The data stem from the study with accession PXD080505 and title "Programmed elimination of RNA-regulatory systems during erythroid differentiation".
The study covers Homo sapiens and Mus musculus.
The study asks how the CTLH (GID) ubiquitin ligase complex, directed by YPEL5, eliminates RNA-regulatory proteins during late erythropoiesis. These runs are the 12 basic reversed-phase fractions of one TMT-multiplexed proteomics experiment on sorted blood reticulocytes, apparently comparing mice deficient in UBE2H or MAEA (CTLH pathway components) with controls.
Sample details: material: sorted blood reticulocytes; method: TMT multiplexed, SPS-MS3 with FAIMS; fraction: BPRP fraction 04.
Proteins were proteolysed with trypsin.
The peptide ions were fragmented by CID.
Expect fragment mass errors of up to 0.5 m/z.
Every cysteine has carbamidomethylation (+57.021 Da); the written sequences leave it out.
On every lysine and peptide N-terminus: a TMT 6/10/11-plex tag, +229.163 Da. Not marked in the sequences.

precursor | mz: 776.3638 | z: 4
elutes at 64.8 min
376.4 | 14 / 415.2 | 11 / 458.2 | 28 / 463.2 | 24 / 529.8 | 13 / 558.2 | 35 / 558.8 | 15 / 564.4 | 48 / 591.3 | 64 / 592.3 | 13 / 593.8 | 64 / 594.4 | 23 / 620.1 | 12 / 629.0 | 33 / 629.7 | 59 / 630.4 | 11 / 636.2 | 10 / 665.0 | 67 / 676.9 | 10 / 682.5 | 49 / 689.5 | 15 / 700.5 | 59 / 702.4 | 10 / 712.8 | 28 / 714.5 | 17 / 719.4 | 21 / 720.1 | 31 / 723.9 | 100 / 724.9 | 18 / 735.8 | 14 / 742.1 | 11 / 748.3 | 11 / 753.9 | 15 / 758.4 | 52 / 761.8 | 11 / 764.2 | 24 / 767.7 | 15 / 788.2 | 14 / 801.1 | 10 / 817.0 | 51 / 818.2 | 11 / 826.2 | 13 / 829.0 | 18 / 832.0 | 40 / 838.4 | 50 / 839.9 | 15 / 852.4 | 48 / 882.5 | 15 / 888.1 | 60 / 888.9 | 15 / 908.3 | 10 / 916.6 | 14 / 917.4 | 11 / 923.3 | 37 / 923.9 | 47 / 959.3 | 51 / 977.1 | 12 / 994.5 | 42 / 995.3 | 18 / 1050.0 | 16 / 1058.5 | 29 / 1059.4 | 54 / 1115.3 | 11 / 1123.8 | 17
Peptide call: FVDEHEEAAAAAGEPGPDPCEVDGLLR plus a sodium ion in place of a proton (+21.982 Da), site not determined - probable, 90%
Source protein: Actin-related protein 2/3 complex subunit 5-like protein (Arpc5l, Q9D898) | Organism: Mus musculus | Measured neutral mass: 3101.426 Da
Explained peaks:
m/z 458.2: y4
m/z 1058.5: y9
m/z 529.8: y9++
m/z 712.8: y13++
m/z 788.2: y14++
m/z 817.0: y15++
m/z 852.4: y16++
m/z 888.1: y17++
m/z 923.9: y18++
m/z 959.3: y19++
m/z 994.5: y20++
m/z 1059.4: y21++
m/z 1123.8: y22++
m/z 591.3: b3
m/z 720.1: b4
m/z 558.2: b7++
m/z 593.8: b8++
m/z 665.0: b10++
m/z 700.5: b11++
m/z 735.8: b12++
m/z 839.9: b14++
m/z 702.4: b4-H2O
m/z 592.3: b3 isotope